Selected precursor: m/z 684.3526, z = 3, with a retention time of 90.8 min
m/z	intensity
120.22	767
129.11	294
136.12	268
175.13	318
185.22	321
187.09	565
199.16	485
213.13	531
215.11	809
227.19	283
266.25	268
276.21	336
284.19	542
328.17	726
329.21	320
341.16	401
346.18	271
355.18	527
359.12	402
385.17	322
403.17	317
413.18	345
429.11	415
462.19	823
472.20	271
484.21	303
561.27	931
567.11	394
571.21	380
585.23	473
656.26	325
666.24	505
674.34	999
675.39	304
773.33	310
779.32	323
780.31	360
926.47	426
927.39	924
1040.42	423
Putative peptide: AGFTITDVNPDFVIVGETR
Confidence: fairly confident, 90%
Runners-up: none
Error: -0.6 ppm; Share of listed intensity explained: 34%; Observed mass: 2050.036 Da; Order not fixed by the main ion series: A1-G2, F3-N9, P10-F12, G16-T18
Annotated peaks: {"Imm-F": 120.22, "b2": 129.11, "y1": 175.13, "y2 or b3": 276.21, "b4-H2O": 359.12, "y4": 462.19, "b5-H2O": 472.20, "y5": 561.27, "y10++": 567.11, "y6": 674.34, "y6 isotope": 675.39, "y7": 773.33}

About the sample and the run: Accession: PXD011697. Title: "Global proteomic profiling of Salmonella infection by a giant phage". The biological material was derived from Salmonella phage SPN3US. Sample details: material: cells; medium: M9CA medium with glucose. The protease here was trypsin. The instrument used was Orbitrap Fusion Lumos. Low-resolution MS/MS; allow 0.5 m/z on fragment masses.